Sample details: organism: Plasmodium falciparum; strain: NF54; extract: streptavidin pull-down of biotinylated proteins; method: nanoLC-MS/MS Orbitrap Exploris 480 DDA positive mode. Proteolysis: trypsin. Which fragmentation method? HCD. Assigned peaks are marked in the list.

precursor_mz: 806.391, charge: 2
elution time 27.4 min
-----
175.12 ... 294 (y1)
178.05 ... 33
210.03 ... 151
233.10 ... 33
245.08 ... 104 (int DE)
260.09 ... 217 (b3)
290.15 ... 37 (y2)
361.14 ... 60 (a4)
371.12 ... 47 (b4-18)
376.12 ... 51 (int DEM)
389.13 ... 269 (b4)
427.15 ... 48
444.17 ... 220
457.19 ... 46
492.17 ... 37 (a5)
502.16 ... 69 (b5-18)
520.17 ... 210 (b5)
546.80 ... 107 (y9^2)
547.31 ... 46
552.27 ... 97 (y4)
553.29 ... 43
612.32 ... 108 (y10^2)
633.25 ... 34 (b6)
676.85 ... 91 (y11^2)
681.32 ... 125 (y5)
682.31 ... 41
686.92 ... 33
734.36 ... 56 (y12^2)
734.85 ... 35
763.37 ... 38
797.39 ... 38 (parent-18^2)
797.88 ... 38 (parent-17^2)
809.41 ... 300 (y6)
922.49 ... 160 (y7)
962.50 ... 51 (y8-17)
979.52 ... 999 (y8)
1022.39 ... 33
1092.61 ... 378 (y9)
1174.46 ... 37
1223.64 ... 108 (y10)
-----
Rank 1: SGDEMIGLKEYVDR (confidence 99%)
Chemical formula: C68H110N18O25S | Theoretical neutral mass: 1610.7610 Da | Precursor neutral mass: 1610.767 Da